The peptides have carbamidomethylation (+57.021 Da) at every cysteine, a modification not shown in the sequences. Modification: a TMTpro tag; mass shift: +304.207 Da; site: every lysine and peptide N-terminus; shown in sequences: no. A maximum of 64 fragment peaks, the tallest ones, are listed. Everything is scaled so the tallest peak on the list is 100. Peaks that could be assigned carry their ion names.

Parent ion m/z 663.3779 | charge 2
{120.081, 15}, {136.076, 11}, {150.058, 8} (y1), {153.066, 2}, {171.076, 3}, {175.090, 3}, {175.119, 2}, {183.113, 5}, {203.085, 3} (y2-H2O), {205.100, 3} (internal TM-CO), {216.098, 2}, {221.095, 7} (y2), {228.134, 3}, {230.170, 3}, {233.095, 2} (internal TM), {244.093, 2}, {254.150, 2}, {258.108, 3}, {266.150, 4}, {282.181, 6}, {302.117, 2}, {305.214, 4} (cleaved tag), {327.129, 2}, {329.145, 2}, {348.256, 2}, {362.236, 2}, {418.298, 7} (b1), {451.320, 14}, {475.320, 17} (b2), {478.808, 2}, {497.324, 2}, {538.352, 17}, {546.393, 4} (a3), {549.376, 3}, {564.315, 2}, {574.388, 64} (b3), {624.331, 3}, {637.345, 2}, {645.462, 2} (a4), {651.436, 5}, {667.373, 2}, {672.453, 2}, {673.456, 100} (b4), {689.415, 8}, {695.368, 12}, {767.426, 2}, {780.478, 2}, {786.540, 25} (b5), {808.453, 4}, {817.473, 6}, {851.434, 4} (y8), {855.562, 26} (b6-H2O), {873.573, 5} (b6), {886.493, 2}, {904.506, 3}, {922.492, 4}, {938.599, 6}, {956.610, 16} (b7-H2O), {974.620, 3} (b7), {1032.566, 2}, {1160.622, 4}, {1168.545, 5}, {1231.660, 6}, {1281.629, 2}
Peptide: IGVVLSTMAM
Assignment confidence: high, 99%
Calculated monoisotopic mass: 1324.7419 Da; Share of listed intensity explained: 60%; Bonds covered: 9 of 9; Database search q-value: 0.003; Source protein: Noelin (Olfm1, Q62609); Position in protein: 8-17; Observed mass: 1324.741 Da; Peptide ends: one end was not made by the enzyme; Stretches of unproven order: none

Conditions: Origin (species): Rattus norvegicus. Proteins were subjected to digestion with trypsin. The instrument used was Q Exactive HF.